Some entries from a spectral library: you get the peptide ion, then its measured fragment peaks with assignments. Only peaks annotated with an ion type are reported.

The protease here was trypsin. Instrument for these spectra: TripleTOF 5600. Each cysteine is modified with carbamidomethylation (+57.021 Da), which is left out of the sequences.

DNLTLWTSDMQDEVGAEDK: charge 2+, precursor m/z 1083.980
- 230.079 <3> <b2>
- 262.135 <2> <y2>
- 288.134 <1> <int WT>
- 343.163 <3> <b3>
- 391.185 <4> <y3>
- 426.200 <9> <b4-H2O>
- 427.181 <1> <b4-NH3>
- 444.210 <6> <b4>
- 462.214 <2> <y4>
- 519.242 <11> <y5>
- 539.279 <15> <b5-H2O>
- 557.295 <5> <b5>
- 618.315 <4> <y6>
- 725.352 <1> <b6-H2O>
- 726.344 <5> <b6-NH3>
- 743.371 <7> <b6>
- 747.355 <3> <y7>
- 826.406 <2> <b7-H2O>
- 827.394 <2> <b7-NH3>
- 844.415 <4> <b7>
- 862.380 <6> <y8>
- 969.457 <5> <y17^2>
- 990.419 <2> <y9>
- 1121.482 <3> <y10>
- 1177.522 <1> <b10>
- 1236.510 <5> <y11>
- 1305.578 <1> <b11>
- 1323.535 <12> <y12>
- 1424.584 <22> <y13>
- 1549.656 <2> <b13>
- 1610.657 <23> <y14>
- 1648.698 <2> <b14>
- 1723.758 <5> <y15>
- 1824.772 <1> <y16>
- 2166.949 <100> <precursor>
Confidence in the match: near certain

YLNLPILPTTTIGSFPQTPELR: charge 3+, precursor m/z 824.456
- 120.081 <7> <imm F>
- 136.077 <3> <imm Y>
- 183.150 <2> <int LP-CO>
- 199.106 <1> <int PT>
- 211.144 <2> <int LP>
- 226.118 <3> <int PQ>
- 228.133 <2> <int LN>
- 249.159 <5> <a2>
- 277.155 <6> <b2>
- 288.205 <5> <y2>
- 324.228 <4> <int LPI>
- 391.198 <20> <b3>
- 476.289 <7> <a4>
- 497.275 <4> <y4-NH3>
- 504.281 <15> <b4>
- 514.297 <15> <y4>
- 615.348 <6> <y5>
- 714.415 <8> <b6>
- 743.400 <7> <y6>
- 810.485 <5> <b7-NH3>
- 827.502 <25> <b7>
- 840.457 <100> <y7>
- 987.525 <10> <y8>
- 1074.550 <9> <y9>
- 1113.568 <2> <y10-H2O>
- 1126.653 <2> <b10>
- 1131.577 <36> <y10>
- 1209.686 <3> <b11-H2O>
- 1227.709 <2> <b11>
- 1244.666 <4> <y11>
- 1322.772 <4> <b12-H2O>
- 1340.790 <1> <b12>
- 1345.708 <2> <y12>
- 1397.785 <1> <b13>
- 1466.829 <4> <b14-H2O>
- 1484.839 <2> <b14>
- 1613.888 <2> <b15-H2O>
- 1631.917 <6> <b15>
- 1644.866 <7> <y15>
- 1757.944 <2> <y16>
- 1968.083 <8> <y18>
Confidence in the match: near certain